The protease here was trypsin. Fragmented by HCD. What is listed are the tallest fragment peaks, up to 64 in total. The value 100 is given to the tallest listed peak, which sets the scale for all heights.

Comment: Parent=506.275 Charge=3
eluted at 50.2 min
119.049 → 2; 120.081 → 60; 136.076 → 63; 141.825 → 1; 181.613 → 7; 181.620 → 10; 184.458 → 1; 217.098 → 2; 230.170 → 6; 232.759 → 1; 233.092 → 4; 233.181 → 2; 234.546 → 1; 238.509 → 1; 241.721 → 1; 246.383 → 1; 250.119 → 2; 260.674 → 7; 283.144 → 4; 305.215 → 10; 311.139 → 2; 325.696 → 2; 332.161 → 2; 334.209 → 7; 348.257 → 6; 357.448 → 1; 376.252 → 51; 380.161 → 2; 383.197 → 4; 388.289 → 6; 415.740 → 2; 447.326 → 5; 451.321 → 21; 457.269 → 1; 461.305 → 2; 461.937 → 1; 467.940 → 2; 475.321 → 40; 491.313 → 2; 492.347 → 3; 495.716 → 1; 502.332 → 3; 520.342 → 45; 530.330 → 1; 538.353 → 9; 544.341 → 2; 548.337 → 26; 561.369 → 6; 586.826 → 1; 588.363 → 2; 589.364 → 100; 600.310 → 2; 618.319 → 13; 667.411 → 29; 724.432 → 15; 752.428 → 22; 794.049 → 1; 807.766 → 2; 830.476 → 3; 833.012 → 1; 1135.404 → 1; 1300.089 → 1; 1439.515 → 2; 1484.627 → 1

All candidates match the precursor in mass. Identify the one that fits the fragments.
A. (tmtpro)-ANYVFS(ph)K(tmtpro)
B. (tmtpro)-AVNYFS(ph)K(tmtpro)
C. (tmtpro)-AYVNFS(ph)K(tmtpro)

Result: B, (tmtpro)-AVNYFS(ph)K(tmtpro). Ion matches (b and y): 5 for A, 7 for B and 5 for C.

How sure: confident
Fragment annotation: 120.081 = immonium F | 136.076 = immonium Y | 260.674 = y2-H3PO4²⁺ | 283.144 = int(YF-CO) | 305.215 = cleaved tag | 311.139 = int(YF) | 334.209 = y3-H3PO4²⁺ | 348.257 = a1 | 376.252 = b1 | 383.197 = y3²⁺ | 415.740 = y4-H3PO4²⁺ | 447.326 = a2 | 451.321 = y1 | 475.321 = b2 | 520.342 = y2-H3PO4 | 561.369 = a3 | 589.364 = b3 | 600.310 = y2-H2O | 618.319 = y2 | 667.411 = y3-H3PO4 | 724.432 = a4 | 752.428 = b4 | 830.476 = y4-H3PO4